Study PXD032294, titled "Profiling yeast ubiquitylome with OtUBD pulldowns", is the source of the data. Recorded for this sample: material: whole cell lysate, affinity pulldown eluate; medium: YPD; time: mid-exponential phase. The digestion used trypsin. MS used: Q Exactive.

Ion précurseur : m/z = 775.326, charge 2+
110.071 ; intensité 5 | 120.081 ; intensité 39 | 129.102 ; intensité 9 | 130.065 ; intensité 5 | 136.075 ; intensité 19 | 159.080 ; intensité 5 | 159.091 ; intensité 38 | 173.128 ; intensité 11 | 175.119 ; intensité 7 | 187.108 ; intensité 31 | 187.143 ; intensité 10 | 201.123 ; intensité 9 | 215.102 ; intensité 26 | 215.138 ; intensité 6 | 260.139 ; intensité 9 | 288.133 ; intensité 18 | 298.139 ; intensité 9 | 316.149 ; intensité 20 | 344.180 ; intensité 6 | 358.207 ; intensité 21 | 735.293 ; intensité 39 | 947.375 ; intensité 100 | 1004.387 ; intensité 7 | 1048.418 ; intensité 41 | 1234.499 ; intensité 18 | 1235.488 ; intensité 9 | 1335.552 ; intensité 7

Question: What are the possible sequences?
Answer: DVTWTPDYFC[Methylthio]TR - 99%

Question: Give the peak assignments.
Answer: 120.08 (imm(F)), 136.08 (imm(Y)), 159.09 (imm(W)), 173.13 (VT-CO internal), 175.12 (y1+), 187.11 (a2+), 201.12 (VT internal), 215.10 (b2+), 260.14 (TW-CO internal), 288.13 (TW internal), 298.14 (b3-H2O+), 316.15 (b3+), 735.29 (y5+), 947.38 (y7+), 1048.42 (y8+), 1234.50 (y9+), 1335.55 (y10+)